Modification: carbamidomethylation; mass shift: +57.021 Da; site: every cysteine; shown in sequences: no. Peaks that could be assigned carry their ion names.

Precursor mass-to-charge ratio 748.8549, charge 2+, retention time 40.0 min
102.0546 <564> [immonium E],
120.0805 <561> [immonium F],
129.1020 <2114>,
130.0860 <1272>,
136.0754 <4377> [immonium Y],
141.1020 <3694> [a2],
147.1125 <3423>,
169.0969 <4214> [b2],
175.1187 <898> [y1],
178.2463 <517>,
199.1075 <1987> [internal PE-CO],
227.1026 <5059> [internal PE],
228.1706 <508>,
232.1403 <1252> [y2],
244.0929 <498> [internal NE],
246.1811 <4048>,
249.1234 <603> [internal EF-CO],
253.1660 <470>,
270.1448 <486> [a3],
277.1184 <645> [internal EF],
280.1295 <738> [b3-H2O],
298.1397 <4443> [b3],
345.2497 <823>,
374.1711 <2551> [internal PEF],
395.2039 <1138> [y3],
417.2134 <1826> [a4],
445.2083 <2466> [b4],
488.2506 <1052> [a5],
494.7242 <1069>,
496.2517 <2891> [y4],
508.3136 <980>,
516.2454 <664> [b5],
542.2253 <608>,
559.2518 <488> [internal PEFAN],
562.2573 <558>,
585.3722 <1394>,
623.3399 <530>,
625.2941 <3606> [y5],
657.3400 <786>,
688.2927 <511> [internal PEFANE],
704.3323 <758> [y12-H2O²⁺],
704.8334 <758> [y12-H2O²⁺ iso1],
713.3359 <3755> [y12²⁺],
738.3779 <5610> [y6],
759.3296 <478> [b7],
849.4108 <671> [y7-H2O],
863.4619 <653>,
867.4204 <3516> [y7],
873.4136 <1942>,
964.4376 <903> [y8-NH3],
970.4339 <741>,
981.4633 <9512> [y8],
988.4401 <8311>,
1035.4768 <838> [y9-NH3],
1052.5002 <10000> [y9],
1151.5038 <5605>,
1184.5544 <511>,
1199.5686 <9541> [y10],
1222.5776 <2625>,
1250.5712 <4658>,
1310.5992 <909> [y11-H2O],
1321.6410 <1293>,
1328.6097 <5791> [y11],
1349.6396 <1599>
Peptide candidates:
- APEFANELETYGR [confident, 99%]
Modified residues: none
Precursor mass error: +0.6 ppm
Share of listed intensity explained: 68%
Bond coverage: 12 of 12
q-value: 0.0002
Organism: Prevotella intermedia

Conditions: Sample source (organism): Prevotella intermedia ATCC 25611 = DSM 20706. Conditions of this sample: strain: ATCC 25611. The protease here was trypsin. Spectra from Orbitrap Fusion Lumos.